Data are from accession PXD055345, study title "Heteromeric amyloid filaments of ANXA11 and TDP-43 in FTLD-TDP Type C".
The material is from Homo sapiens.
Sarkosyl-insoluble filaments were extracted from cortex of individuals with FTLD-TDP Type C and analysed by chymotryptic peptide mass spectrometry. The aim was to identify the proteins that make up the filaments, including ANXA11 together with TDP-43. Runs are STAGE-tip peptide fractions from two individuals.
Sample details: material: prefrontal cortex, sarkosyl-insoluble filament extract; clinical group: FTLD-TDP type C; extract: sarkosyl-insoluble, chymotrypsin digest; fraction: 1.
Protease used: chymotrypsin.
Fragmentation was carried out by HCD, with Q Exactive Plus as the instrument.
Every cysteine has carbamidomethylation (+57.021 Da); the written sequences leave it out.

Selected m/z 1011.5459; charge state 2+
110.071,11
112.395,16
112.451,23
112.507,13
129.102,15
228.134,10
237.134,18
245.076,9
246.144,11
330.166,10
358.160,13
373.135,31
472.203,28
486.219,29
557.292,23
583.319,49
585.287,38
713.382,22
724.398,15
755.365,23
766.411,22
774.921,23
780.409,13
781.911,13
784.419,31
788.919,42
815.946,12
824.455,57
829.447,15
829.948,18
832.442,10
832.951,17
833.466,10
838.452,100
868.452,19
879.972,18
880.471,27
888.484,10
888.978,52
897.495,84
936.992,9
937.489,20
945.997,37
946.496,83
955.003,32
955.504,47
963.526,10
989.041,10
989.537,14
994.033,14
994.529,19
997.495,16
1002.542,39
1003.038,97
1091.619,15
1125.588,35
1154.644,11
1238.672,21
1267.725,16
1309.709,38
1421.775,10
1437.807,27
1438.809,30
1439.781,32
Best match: LN(deam)EQVKAIKELGDHVTNL
Assignment confidence: highly likely
Modifications: deamidation on N2; Share of listed intensity explained: 85%; Bond coverage: 15 of 17; Species: Homo sapiens; Neutral mass: 2021.077 Da
Assigned peaks:
- 110.071: Imm-H
- 228.134: y(2)-H2O+
- 237.134: int. HV
- 245.076: int. N(deam)E
- 246.144: y(2)+
- 330.166: a(3)+
- 358.160: b(3)+
- 373.135: int. N(deam)EQ
- 472.203: int. N(deam)EQV
- 486.219: b(4)+
- 557.292: a(5)+
- 583.319: y(5)+
- 585.287: b(5)+
- 713.382: b(6)+
- 755.365: y(7)+
- 766.411: b(7)-H2O+
- 780.409: b(14)-NH3++
- 784.419: b(7)+
- 788.919: b(14)++
- 824.455: y(15)-NH3++
- 829.447: b(15)-H2O++
- 829.948: b(15)-NH3++
- 838.452: b(15)++
- 868.452: y(8)+
- 879.972: b(16)-H2O++
- 880.471: b(8)-NH3+
- 888.484: y(16)-H2O++
- 888.978: b(16)++
- 897.495: b(8)+
- 936.992: b(17)-H2O++
- 937.489: b(17)-NH3++
- 945.997: b(17)++
- 946.496: y(17)-NH3++
- 955.003: y(17)++
- 955.504: y(17)++ M+1
- 997.495: y(9)+
- 1002.542: precursor-H2O++
- 1003.038: precursor-NH3++
- 1125.588: y(10)+
- 1154.644: b(10)+
- 1238.672: y(11)+
- 1267.725: b(11)+
- 1309.709: y(12)+
- 1437.807: y(13)+
- 1438.809: y(13)+ M+1
- 1439.781: b(13)+